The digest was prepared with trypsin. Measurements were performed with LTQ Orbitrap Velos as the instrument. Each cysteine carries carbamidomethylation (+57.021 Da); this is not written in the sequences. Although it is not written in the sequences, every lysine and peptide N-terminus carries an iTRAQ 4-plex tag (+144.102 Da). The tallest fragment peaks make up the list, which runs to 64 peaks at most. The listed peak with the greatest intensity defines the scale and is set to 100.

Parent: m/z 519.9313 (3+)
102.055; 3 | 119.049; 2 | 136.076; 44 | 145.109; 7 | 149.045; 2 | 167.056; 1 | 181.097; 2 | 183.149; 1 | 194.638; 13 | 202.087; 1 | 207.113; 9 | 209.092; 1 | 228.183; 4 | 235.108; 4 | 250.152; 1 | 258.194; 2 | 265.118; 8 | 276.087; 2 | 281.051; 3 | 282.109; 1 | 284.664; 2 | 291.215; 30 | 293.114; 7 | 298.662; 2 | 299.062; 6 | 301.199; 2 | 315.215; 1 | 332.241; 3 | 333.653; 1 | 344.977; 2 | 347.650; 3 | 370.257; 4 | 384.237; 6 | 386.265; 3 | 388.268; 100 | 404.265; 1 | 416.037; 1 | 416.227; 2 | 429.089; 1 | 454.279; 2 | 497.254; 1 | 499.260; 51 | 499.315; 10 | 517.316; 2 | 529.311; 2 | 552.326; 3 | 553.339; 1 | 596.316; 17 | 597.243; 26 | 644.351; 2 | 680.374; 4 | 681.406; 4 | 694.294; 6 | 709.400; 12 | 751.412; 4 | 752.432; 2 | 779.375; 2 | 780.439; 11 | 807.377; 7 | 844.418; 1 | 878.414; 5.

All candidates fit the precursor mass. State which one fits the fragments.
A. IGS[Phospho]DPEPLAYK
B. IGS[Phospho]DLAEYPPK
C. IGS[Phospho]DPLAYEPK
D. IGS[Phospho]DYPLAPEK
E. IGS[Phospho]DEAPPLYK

Candidate C.

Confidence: 0.99
What each peak is:
* 102.055 = immonium E
* 136.076 = immonium Y
* 145.109 = cleaved tag
* 194.638 = y2++
* 207.113 = int(AY-CO)
* 235.108 = int(AY)
* 250.152 = y3-H2O++
* 258.194 = b1+
* 265.118 = int(YE-CO)
* 291.215 = y1+
* 293.114 = int(YE)
* 315.215 = b2+
* 370.257 = y2-H2O+
* 384.237 = b3-H3PO4+
* 388.268 = y2+
* 499.260 = b4-H3PO4+
* 517.316 = y3+
* 596.316 = b5-H3PO4+
* 597.243 = b4+
* 680.374 = y4+
* 694.294 = b5+
* 709.400 = b6-H3PO4+
* 751.412 = y5+
* 780.439 = b7-H3PO4+
* 807.377 = b6+
* 878.414 = b7+